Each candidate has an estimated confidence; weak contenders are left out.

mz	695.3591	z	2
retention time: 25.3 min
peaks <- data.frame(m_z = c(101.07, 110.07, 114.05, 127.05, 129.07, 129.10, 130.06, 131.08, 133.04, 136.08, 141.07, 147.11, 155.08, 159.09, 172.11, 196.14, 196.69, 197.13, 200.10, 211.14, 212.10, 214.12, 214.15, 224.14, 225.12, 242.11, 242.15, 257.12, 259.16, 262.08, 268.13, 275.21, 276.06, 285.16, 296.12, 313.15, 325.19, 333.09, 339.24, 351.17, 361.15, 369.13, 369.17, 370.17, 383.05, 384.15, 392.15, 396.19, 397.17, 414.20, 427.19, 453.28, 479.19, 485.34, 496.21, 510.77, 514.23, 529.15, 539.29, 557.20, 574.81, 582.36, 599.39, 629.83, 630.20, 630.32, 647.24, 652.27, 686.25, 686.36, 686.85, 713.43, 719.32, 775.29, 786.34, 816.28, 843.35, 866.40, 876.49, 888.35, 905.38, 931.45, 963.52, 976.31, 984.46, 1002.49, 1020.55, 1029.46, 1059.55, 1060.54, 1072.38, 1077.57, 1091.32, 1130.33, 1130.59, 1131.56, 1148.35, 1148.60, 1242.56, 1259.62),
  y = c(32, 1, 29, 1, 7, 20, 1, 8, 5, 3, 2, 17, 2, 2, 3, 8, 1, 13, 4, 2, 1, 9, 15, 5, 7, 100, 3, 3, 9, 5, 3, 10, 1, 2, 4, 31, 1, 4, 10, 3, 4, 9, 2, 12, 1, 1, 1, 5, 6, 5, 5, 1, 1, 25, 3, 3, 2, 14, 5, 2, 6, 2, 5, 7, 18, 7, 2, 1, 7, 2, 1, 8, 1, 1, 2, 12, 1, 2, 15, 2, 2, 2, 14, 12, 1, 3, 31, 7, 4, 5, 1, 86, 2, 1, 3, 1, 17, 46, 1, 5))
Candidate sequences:
1. (ac)-AQAGGSYNNPLKK | confident, 99%
PTMs: acetylation on the N-terminus
Chemical formula: C60H96N18O20
Calculated mass: 1388.7048 Da
Precursor error: -0.8 ppm
Share of listed intensity explained: 67%
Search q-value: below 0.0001
Protein's organism: Sordaria macrospora
Precursor neutral mass: 1388.704 Da
Peak labels:
147.11: y1
275.21: y2
485.34: y4
599.39: y5
713.43: y6
876.49: y7
963.52: y8
1020.55: y9
510.77: y9++
1077.57: y10
539.29: y10++
1148.60: y11
574.81: y11++
114.05: b1
242.11: b2
313.15: b3
370.17: b4
427.19: b5
514.23: b6
905.38: b9
129.10: y1-H2O
582.36: y5-NH3
1059.55: y10-H2O
1060.54: y10-NH3
1130.59: y11-H2O
1259.62: y12-NH3
629.83: y12-H2O++
630.32: y12-NH3++
296.12: b3-NH3
496.21: b6-H2O
888.35: b9-NH3
214.12: a2
285.16: a3
686.36: precursor-H2O++
686.85: precursor-NH3++
129.07: int(AG)
172.11: int(QA-CO)
200.10: int(QA)
211.14: int(PL)
212.10: int(NP)
257.12: int(QAG)
325.19: int(NPL)
339.24: int(PLK)
392.15: int(YNN)
453.28: int(NPLK)
479.19: int(SYNN)
136.08: Y immonium

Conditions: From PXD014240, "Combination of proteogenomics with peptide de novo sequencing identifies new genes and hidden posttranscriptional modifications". Sample organism: Sordaria macrospora. Sample details: strain: R19027 (wild type); genotype: wild type; genome: PRJNA391581; material: mycelium; time: 7 days; medium: BMM liquid medium; method: trypsin digestion, pH 8. Protease for the digest: trypsin.